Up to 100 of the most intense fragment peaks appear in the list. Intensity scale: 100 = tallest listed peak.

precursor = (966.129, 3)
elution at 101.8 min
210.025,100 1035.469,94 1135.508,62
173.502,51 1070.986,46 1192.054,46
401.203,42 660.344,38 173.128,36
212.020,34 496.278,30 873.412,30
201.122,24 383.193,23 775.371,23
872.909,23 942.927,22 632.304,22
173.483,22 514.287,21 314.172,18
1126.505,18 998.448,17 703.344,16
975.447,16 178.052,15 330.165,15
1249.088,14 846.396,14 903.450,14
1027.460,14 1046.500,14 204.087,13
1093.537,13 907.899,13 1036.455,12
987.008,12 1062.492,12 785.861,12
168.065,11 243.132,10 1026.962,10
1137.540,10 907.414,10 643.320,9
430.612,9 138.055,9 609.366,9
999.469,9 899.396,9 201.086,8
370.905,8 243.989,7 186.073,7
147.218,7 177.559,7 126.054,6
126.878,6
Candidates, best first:
* SIEALLEAGQAQDTQASHAEAN[Deamidated]QQQTR, very strong
PTMs: deamidation on N22 | Elemental formula: C117H190N38O48 | Theoretical neutral mass: 2895.3595 Da | Explained intensity: 57% | Cleavages seen: 15 of 26 | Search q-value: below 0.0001
Marked peaks:
1035.47 → y19++
1135.51 → y21++
1070.99 → y20++
1192.05 → y22++
401.20 → b4
660.34 → y5
173.13 → a2
496.28 → b5-H2O
201.12 → b2
383.19 → b4-H2O
775.37 → y6
942.93 → y17++
514.29 → b5
314.17 → internal IEA
1126.51 → y21-H2O++
998.45 → y18-NH3++
975.45 → y8
330.17 → b3
846.40 → y7
1027.46 → y19-NH3++ 13C
1046.50 → y9
1062.49 → y20-NH3++
785.86 → y14++
1026.96 → y19-NH3++
907.41 → y16++
643.32 → y5-NH3
609.37 → b6-H2O
201.09 → internal EA

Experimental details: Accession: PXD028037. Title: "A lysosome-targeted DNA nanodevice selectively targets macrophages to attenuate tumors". Derived from Mus musculus. Digested with trypsin. Spectra were acquired by HCD fragmentation; the instrument was Orbitrap Fusion Lumos.